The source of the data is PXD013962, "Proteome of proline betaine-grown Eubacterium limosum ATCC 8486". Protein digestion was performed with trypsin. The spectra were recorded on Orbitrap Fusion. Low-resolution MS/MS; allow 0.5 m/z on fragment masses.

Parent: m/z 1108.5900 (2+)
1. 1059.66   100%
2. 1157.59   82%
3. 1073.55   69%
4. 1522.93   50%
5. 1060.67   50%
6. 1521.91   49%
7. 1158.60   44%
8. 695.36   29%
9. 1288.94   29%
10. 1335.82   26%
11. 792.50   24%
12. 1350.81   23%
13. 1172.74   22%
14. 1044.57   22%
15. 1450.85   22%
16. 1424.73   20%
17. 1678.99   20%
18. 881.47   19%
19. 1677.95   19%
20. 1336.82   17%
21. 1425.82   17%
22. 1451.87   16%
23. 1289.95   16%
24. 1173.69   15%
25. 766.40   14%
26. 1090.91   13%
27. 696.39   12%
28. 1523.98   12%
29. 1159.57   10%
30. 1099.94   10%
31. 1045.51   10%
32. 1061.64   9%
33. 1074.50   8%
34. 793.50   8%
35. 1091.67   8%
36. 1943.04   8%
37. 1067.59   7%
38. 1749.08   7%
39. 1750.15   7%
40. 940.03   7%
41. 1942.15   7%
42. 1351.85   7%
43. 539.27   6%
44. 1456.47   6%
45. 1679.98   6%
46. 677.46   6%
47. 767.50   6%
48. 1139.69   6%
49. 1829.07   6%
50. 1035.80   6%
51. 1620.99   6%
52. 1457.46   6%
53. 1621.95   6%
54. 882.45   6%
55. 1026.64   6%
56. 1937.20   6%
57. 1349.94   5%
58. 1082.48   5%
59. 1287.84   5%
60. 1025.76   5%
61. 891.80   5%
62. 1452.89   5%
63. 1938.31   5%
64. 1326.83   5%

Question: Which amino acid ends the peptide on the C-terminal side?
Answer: Lysine, symbol K.

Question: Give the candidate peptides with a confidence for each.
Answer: AHASTAGVADYLPAVSGFLIQK 99%

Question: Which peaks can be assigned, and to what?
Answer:
539.27 → b6
677.46 → b8-H2O
695.36 → b8
696.39 → b8 iso1
766.40 → b9
767.50 → b9 iso1
792.50 → y7
793.50 → y7 iso1
881.47 → b10
882.45 → b10 iso1
1044.57 → b11
1045.51 → b11 iso1
1059.66 → y10
1060.67 → y10 iso1
1073.55 → y21++
1099.94 → p-H2O++
1139.69 → b12-H2O
1157.59 → b12
1158.60 → b12 iso1
1172.74 → y11
1173.69 → y11 iso1
1335.82 → y12
1336.82 → y12 iso1
1424.73 → b15
1425.82 → b15 iso1
1450.85 → y13
1451.87 → y13 iso1
1521.91 → y14
1522.93 → y14 iso1
1620.99 → y15
1621.95 → y15 iso1
1677.95 → y16
1678.99 → y16 iso1
1749.08 → y17
1750.15 → y17 iso1
1829.07 → b19
1937.20 → y19
1938.31 → y19 iso1
1942.15 → b20
1943.04 → b20 iso1

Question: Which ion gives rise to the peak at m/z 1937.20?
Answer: m/z 1937.20 is assigned as y19, that is, the last 19 residues (STAGVADYLPAVSGFLIQK), charge 1+.

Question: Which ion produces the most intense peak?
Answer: The peak at m/z 1059.66 is assigned to y10, which represents the last 10 residues (PAVSGFLIQK), charge 1+.

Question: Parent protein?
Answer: Phosphoglycerate kinase (pgk, A0ABT5URA6), residues 154 to 175.